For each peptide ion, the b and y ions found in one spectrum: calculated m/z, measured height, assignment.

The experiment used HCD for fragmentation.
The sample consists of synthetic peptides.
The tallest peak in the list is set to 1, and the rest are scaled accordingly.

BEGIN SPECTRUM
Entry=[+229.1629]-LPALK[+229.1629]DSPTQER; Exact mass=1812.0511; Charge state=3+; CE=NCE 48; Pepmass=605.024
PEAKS
175.119   1.000 y_1
304.162   0.120 y_2
343.254   0.830 b_1
432.220   0.090 y_3
440.307   0.110 b_2
491.347   0.050 b_5++
511.344   0.360 b_3
533.268   0.050 y_4
548.860   0.170 b_6++
592.376   0.020 b_7++
624.428   0.080 b_4
630.321   0.240 y_5
717.353   0.780 y_6
735.909   0.020 y_11++
755.456   0.090 b_10++
832.380   0.110 y_7
END SPECTRUM

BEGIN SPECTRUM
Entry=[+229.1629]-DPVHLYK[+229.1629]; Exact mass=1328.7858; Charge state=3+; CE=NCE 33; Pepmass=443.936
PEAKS
339.692   0.590 b_4++
345.197   0.340 b_1
376.276   0.360 y_1
395.245   0.200 y_4++
396.234   0.100 b_5++
442.250   0.130 b_2
444.779   0.010 y_5++
493.305   0.080 y_6++
539.339   0.870 y_2
541.318   1.000 b_3
652.423   0.460 y_3
678.377   0.100 b_4
789.482   0.040 y_4
END SPECTRUM

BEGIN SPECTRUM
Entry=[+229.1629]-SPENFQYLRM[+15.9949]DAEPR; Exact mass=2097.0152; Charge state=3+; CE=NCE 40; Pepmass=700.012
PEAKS
175.119   0.270 y_1
272.172   1.000 y_2
317.202   0.210 b_1
401.214   0.010 y_3
472.251   0.230 y_4
543.298   0.110 b_3
587.278   0.050 y_5
657.341   0.220 b_4
682.862   0.040 b_9++
804.409   0.090 b_5
813.893   0.010 b_11++
932.468   0.120 b_6
1095.531   0.050 b_7
1208.615   0.040 b_8
END SPECTRUM

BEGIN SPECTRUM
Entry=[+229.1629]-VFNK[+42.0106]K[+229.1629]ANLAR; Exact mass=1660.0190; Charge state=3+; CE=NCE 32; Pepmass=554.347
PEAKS
175.119   0.960 y_1
246.156   0.060 y_2
329.239   0.330 b_1
359.240   0.050 y_3
380.731   0.110 b_4++
451.293   0.100 y_6++
536.345   0.150 y_7++
544.320   0.120 y_5
559.360   0.540 b_5++
590.350   0.070 b_3
593.367   0.140 y_8++
594.879   0.260 b_6++
651.900   0.750 b_7++
666.901   0.720 y_9++
708.442   0.550 b_8++
743.961   1.000 b_9++
END SPECTRUM

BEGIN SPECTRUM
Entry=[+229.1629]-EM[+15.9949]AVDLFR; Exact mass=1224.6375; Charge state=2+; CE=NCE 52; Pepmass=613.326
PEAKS
175.119   1.000 y_1
322.187   0.150 y_2
359.213   0.520 b_1
435.271   0.670 y_3
506.248   0.050 b_2
550.298   0.040 y_4
577.285   0.040 b_3
649.367   0.030 y_5
720.404   0.070 y_6
791.381   0.020 b_5
END SPECTRUM

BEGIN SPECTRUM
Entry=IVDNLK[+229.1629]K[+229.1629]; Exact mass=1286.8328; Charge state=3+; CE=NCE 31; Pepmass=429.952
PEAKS
213.160   0.060 b_2
328.187   0.010 b_3
367.270   0.130 y_2++
376.276   0.140 y_1
423.812   0.070 y_3++
480.834   0.280 y_4++
538.347   1.000 y_5++
587.882   0.330 y_6++
END SPECTRUM

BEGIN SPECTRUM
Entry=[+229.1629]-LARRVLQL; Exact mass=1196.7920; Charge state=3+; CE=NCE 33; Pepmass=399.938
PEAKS
132.102   0.500 y_1
260.160   0.111 y_2
285.700   0.111 b_3++
343.254   0.139 b_1
363.750   0.278 b_4++
392.761   0.028 y_6++
413.285   0.139 b_5++
414.291   0.083 b_2
428.280   0.083 y_7++
469.827   1.000 b_6++
533.856   0.139 b_7++
570.393   0.056 b_3
628.414   0.056 y_5
END SPECTRUM

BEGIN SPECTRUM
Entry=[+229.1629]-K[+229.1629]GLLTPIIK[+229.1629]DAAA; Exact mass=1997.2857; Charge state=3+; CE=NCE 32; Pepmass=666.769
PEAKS
161.092   0.020 y_2
294.218   0.030 b_1++
322.728   0.050 b_2++
379.270   0.320 b_3++
435.812   0.590 b_4++
486.336   1.000 b_5++
514.321   0.130 y_8++
534.863   0.030 b_6++
564.845   0.030 y_9++
587.428   0.010 b_1
591.405   0.230 b_7++
644.450   0.010 b_2
647.947   0.090 b_8++
704.414   0.170 y_5
757.534   0.060 b_3
817.498   0.180 y_6
826.576   0.020 b_9++
870.618   0.090 b_4
930.582   0.050 y_7
971.665   0.140 b_5
1027.635   0.380 y_8
1128.683   0.090 y_9
1241.767   0.030 y_10
END SPECTRUM

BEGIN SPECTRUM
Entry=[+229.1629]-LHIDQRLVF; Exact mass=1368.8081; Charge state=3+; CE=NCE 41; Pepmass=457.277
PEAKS
166.086   0.110 y_1
240.660   0.120 b_2++
265.155   0.020 y_2
297.202   0.010 b_3++
343.254   1.000 b_1
354.716   0.120 b_4++
418.745   0.040 b_5++
480.313   0.730 b_2
496.796   0.150 b_6++
514.288   0.030 y_8++
534.340   0.040 y_4
593.397   0.040 b_3
662.398   0.370 y_5
708.424   0.150 b_4
777.425   0.180 y_6
836.483   0.030 b_5
890.509   0.040 y_7
END SPECTRUM

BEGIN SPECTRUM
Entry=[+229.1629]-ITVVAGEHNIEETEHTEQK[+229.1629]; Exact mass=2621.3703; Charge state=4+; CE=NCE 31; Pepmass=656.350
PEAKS
376.276   0.510 y_1
436.245   0.410 y_5++
444.302   0.070 b_2
504.334   0.670 y_2
518.803   0.690 b_8++
543.370   0.340 b_3
551.291   0.140 y_7++
575.286   0.670 y_12+++
575.825   1.000 b_9++
630.325   0.450 b_15+++
632.367   0.390 b_10++
633.377   0.790 y_3
642.439   0.340 b_4
660.987   0.130 y_15+++
664.008   0.360 b_16+++
680.333   0.510 y_9++
696.888   0.250 b_11++
707.022   0.240 b_17+++
713.476   0.120 b_5
734.425   0.980 y_4
736.875   0.650 y_10++
761.409   0.340 b_12++
770.497   0.140 b_6
793.897   0.890 y_11++
811.933   0.120 b_13++
862.426   0.350 y_12++
871.484   0.140 y_5
876.454   0.580 b_14++
899.540   0.830 b_7
955.458   0.110 y_14++
990.977   0.130 y_15++
END SPECTRUM

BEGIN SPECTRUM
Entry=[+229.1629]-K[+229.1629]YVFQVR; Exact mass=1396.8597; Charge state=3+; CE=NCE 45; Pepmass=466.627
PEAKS
175.119   1.000 y_1
274.187   0.140 y_2
294.218   0.400 b_1++
375.749   0.920 b_2++
402.246   0.110 y_3
425.284   0.900 b_3++
498.818   0.160 b_4++
549.314   0.260 y_4
562.847   0.060 b_5++
587.428   0.090 b_1
648.383   0.150 y_5
750.491   0.080 b_2
811.446   0.230 y_6
849.560   0.050 b_3
996.628   0.030 b_4
END SPECTRUM

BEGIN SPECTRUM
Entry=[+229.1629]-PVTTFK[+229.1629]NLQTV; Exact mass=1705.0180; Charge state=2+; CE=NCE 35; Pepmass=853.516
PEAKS
219.134   0.040 y_2
426.291   0.330 b_2
527.339   0.210 b_3
566.860   0.230 b_6++
623.882   0.670 b_7++
628.387   0.080 b_4
680.424   0.520 b_8++
744.453   1.000 b_9++
775.455   0.140 b_5
794.977   0.410 b_10++
931.577   0.160 y_6
1078.646   0.110 y_7
1179.693   0.120 y_8
1246.756   0.050 b_7
1280.741   0.230 y_9
1379.810   0.060 y_10
END SPECTRUM